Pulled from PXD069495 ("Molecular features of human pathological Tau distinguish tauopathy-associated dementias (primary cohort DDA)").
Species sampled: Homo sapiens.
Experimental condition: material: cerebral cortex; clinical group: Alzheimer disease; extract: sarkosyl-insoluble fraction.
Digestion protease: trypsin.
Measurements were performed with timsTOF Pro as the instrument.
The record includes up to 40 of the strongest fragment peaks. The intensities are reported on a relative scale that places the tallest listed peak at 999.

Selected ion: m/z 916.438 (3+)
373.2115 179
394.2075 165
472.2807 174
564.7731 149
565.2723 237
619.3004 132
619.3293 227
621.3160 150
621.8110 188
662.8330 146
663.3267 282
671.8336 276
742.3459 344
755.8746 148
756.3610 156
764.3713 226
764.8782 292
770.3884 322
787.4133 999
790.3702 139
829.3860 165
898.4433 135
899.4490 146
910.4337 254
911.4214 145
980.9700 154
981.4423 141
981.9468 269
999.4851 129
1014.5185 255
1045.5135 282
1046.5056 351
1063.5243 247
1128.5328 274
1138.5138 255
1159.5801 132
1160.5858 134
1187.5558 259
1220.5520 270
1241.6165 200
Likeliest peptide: AYHEQLSVAEITN[Ammonia-loss]AC[Propionamide]FEPANQMVK
ID confidence: 30%
Peak labels:
394.2075,y7(2+)
564.7731,b10(2+)
619.3004,y10(2+)
619.3293,y5
621.3160,b11(2+)
662.8330,b12-H2O(2+)
663.3267,b12-NH3(2+)
671.8336,b12(2+)
742.3459,b6
755.8746,b14(2+)
770.3884,y7-NH3
787.4133,y7
829.3860,b7
898.4433,y8-H2O
899.4490,y8-H2O iso1
910.4337,y16(2+)
911.4214,b8-NH3
999.4851,b9
1045.5135,y9-H2O
1046.5056,y9-NH3
1063.5243,y9
1128.5328,b10
1220.5520,y10-NH3
1241.6165,b11